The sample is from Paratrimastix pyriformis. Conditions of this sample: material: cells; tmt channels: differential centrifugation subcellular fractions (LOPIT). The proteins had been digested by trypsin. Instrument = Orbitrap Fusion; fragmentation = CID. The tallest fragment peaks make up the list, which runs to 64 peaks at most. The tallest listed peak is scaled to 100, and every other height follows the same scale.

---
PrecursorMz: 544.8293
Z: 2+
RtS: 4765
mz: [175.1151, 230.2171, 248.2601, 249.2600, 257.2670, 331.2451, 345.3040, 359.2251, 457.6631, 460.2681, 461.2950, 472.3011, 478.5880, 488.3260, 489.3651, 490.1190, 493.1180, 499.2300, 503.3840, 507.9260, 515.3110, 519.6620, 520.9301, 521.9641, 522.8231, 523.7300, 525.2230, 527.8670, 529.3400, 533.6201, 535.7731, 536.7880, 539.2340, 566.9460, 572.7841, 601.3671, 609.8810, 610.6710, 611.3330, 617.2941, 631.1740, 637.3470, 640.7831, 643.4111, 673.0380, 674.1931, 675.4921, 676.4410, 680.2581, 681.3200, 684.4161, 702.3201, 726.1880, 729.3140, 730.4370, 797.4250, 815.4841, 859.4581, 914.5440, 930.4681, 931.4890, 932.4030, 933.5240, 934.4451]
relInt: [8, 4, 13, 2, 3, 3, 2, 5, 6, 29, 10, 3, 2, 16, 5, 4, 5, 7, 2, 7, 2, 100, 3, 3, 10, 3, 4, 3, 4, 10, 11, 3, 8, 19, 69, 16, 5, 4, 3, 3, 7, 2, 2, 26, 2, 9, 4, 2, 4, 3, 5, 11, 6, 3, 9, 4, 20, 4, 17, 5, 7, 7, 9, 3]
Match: [+229.1629]-EIETLVR (prob. 90%)
Formula: C45[13C]4H86N11[15N]O15
Calculated monoisotopic mass: 1087.6440 Da
Error: +0.0 ppm
Bond coverage: 5 of 6
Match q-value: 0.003
Protein match: Intraflagellar transport protein 22 (PAPYR_3346, A0ABQ8UUC7)
Position in protein: 108-114
Organism: Paratrimastix pyriformis
Neutral mass: 1087.644 Da
Annotated peaks: y1 at 175.1151, b1 at 359.2251, b2 at 472.3011, y4 at 488.3260, b3 at 601.3671, y6 at 730.4370, b5 at 815.4841, b6 at 914.5440